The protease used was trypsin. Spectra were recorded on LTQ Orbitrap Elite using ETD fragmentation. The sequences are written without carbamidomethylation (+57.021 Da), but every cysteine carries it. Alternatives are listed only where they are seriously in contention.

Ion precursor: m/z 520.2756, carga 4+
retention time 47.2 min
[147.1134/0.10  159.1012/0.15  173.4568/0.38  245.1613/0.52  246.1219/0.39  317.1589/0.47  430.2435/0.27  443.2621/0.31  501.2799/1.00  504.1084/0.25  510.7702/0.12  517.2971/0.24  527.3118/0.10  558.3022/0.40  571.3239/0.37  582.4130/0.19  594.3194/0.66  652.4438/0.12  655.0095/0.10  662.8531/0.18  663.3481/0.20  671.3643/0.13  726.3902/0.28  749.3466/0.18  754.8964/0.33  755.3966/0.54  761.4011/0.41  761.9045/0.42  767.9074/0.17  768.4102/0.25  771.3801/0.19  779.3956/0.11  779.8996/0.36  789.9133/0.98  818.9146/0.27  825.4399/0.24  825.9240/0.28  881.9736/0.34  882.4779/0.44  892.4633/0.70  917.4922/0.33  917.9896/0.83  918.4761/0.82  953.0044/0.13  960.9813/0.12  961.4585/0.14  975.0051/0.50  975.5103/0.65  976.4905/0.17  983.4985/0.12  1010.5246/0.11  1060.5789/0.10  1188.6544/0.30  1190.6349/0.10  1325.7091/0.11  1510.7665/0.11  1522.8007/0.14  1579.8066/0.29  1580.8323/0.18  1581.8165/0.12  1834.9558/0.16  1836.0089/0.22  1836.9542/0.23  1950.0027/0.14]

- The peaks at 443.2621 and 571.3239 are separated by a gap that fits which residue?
  Gap: 128.0618 | Match: glutamine (Q) | Residue mass: 128.0586

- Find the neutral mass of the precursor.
  First m/z − 1.00728, then × 4: 2077.073 Da.

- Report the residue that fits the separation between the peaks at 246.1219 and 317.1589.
  Here the gap is 71.0370, a match for alanine (A) with its residue mass of 71.0371.

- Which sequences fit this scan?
  1) VQTPQSPHQHPVAPGAIADK: high, 99%

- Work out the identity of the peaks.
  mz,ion
501.2799,z5
789.9133,c15++
892.4633,c8
594.3194,z12++
975.5103,c19++ M+1
755.3966,z15++ M+1
245.1613,c2
975.0051,c19++
317.1589,z3
882.4779,c17++ M+1
761.9045,c14++ M+1
761.4011,c14++
558.3022,z6
246.1219,z2
571.3239,c5
881.9736,c17++
917.4922,c18++
754.8964,z15++
443.2621,c4
726.3902,z8
430.2435,z4
818.9146,z16++
517.2971,y5
662.8531,z13++
510.7702,c9++
1060.5789,z11+H
655.0095,z19+++
147.1134,y1

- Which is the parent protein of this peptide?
  IQ motif and SEC7 domain-containing protein 3 (Iqsec3, Q3TES0), residues 127 to 146.

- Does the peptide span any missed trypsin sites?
  Missed sites: 0.

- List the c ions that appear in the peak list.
  c2, c4, c5, c8, c9, c14, c15, c17, c18 and c19.

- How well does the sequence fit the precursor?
  Calc. m/z 520.2749, error +1.3 ppm.